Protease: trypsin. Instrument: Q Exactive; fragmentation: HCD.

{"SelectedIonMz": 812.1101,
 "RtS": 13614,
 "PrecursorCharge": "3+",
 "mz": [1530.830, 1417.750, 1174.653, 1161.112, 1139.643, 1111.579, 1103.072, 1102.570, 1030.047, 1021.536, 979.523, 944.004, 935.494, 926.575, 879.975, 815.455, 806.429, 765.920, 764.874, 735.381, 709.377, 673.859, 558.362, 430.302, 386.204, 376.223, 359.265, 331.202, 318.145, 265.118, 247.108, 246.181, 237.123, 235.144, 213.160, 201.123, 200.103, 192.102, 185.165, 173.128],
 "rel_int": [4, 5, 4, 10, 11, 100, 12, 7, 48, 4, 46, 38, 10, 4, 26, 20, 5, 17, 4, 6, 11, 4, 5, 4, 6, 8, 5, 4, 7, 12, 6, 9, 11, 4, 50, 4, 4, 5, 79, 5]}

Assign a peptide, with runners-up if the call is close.
IVYTAQEVLAETC[Carbamidomethyl]RLEQALVK
Probability: 0.99

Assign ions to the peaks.
185.165 is a2+; 200.103 is int(AQ); 213.160 is b2+; 237.123 is int(YT-CO); 246.181 is y2+; 247.108 is int(YT-H2O); 265.118 is int(YT); 359.265 is y3+; 376.223 is b3+; 430.302 is y4+; 558.362 is y5+; 673.859 is y11++; 709.377 is y12++; 765.920 is y13++; 806.429 is precursor-NH3+++; 815.455 is y14++; 879.975 is y15++; 935.494 is y16-NH3++; 944.004 is y16++; 979.523 is y17++; 1021.536 is y18-NH3++; 1030.047 is y18++; 1102.570 is y19-H2O++; 1103.072 is y19-NH3++; 1111.579 is y19++; 1161.112 is y20++; 1417.750 is y12+; 1530.830 is y13+

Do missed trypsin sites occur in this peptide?
Yes, 1; the enzyme did not cut after R14.

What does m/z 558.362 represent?
Ion: y5+. m/z: 558.362. Corresponds to the last 5 residues (QALVK), charge 1+.

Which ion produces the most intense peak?
m/z 1111.579 represents y19++, namely the last 19 residues (YTAQEVLAETCRLEQALVK), charge 2+.

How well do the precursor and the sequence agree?
The calculated value is m/z 812.1052, and the resulting error is +6.0 ppm.